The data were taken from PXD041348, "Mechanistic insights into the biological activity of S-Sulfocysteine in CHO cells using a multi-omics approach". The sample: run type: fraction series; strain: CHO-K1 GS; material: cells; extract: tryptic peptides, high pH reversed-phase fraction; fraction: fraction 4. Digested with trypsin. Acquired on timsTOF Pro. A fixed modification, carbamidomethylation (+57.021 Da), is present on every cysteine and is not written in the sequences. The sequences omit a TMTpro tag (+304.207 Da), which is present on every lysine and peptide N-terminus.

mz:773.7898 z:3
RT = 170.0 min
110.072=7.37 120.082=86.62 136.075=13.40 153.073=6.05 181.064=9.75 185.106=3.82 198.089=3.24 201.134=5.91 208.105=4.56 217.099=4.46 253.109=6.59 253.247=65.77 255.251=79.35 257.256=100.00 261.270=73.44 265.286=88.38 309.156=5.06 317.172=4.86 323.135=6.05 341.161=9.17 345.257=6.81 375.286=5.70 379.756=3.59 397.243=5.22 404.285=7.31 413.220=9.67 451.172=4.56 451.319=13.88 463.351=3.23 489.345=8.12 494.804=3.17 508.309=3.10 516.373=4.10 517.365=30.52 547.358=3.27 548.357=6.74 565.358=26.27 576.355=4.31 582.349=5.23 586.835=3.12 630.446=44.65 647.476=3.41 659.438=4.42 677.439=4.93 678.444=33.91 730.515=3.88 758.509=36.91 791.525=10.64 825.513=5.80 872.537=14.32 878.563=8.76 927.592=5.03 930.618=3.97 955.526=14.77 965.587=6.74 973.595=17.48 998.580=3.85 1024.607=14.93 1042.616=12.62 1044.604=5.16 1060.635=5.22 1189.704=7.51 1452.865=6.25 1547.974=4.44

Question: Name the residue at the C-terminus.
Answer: Lysine (K)

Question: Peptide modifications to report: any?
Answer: The answer is no.

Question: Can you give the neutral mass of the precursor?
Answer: 2318.348 Da [(m/z − 1.00728) × 3].

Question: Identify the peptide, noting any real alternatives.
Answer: VLLQNTSFFSSLLNK 99%

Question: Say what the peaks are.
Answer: imm F at 120.082, b(1) at 404.285, y(1) at 451.319, b(2) at 517.365, y(2) at 565.358, b(3) at 630.446, y(3) at 678.444, a(4) at 730.515, b(4) at 758.509, y(4) at 791.525, b(5) at 872.537, y(5) at 878.563, y(6) at 965.587, b(6) at 973.595, b(7)-H2O at 1042.616, b(7) at 1060.635, b(8)-H2O at 1189.704